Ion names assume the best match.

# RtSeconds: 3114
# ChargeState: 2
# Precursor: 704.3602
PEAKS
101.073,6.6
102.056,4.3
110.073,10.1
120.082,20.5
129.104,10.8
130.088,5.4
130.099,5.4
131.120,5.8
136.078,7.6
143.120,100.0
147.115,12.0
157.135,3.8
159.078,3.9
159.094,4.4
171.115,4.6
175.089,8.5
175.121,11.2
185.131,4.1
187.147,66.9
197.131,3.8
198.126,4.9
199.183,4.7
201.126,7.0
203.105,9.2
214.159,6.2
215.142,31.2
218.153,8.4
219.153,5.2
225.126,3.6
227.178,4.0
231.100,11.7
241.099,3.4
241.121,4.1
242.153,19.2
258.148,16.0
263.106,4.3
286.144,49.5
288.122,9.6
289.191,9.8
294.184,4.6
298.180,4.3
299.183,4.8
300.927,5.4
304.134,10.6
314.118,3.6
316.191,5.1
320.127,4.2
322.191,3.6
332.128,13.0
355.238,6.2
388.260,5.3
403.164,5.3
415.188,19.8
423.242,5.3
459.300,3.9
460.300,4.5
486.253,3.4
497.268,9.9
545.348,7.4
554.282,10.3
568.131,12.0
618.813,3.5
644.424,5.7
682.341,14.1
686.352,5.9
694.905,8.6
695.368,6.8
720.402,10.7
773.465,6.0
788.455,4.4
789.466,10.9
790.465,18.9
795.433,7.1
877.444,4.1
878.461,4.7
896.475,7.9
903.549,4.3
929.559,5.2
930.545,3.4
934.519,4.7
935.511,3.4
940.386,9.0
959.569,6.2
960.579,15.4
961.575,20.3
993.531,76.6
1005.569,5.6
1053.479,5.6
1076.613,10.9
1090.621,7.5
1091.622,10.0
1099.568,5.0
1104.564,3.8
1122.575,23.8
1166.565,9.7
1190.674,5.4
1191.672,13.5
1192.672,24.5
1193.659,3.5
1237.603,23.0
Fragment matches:
175.121	y1 +R
322.191	y2 +F
423.242	y3 +T
554.282	y4 +M
682.341	y5 +Q
795.433	y6 +L
896.475	y7 +T
993.531	y8 +P
497.268	y8^2+
1122.575	y9 +E
1237.603	y10 +D
171.115	b1 +[Carbamidomethyl]-I
286.144	b2 +D
415.188	b3 +E
878.461	y7-18
1104.564	y9-18
143.120	a1
258.148	a2
101.073	Q immonium
102.056	E immonium
120.082	F immonium
Top hit: [Carbamidomethyl]-IDEPTLQMTFR
Reliability: more likely than not
Next best: none close
Precursor neutral mass: 1406.706 Da

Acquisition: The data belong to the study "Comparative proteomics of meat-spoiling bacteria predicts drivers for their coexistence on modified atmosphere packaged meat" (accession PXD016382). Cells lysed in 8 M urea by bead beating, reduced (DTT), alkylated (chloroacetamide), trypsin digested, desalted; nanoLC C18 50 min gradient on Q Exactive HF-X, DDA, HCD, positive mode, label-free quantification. Experimental condition: material: bacterial cells; medium: meat simulation medium; time: exponential growth phase. Digestion enzyme: trypsin. Acquired on Q Exactive HF-X with HCD.